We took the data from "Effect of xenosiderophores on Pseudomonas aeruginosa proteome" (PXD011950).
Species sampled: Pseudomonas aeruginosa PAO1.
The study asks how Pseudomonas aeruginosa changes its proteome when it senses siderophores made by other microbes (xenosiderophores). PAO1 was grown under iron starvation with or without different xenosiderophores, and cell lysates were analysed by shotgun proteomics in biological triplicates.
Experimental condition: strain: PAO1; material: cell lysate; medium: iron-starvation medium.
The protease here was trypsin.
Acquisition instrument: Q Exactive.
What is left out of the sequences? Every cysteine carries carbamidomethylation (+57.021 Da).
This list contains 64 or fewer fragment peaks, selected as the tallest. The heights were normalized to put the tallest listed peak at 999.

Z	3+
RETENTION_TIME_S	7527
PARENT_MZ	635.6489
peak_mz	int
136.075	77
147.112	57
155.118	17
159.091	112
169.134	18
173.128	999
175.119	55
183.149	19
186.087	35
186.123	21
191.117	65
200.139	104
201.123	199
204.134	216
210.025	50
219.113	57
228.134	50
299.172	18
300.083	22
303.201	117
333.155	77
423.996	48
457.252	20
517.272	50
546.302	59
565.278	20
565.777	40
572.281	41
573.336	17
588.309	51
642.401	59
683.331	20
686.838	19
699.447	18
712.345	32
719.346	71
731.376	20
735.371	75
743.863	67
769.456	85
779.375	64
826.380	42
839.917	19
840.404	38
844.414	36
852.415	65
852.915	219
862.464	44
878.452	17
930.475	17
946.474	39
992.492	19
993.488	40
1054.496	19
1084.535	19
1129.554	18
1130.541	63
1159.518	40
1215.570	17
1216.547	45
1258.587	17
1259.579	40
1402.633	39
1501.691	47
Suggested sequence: TVFANLEHN[Deamidated]FANGWVGK
Estimated probability: 0.75
Competing matches: TVFAN[Deamidated]LEHNFANGWVGK, probability 0.10
Localization is not certain.
Source protein: Ferripyoverdine receptor (fpvA, P48632); Observed mass: 1903.925 Da
Marked peaks (first sequence): 147.112 (y1) | 159.091 (immonium W) | 173.128 (a2) | 186.087 (int. AN) | 186.123 (y2-H2O) | 191.117 (int. FA-CO) | 200.139 (int. NL-CO) | 201.123 (b2) | 204.134 (y2) | 219.113 (int. FA) | 228.134 (int. NL) | 299.172 (int. ANL) | 303.201 (y3) | 333.155 (int. FAN) | 546.302 (y5) | 565.777 (y10++) | 686.838 (y12++) | 731.376 (y7) | 743.863 (y13++) | 779.375 (y14++) | 852.915 (y15++) | 878.452 (y8) | 993.488 (y9) | 1130.541 (y10) | 1259.579 (y11)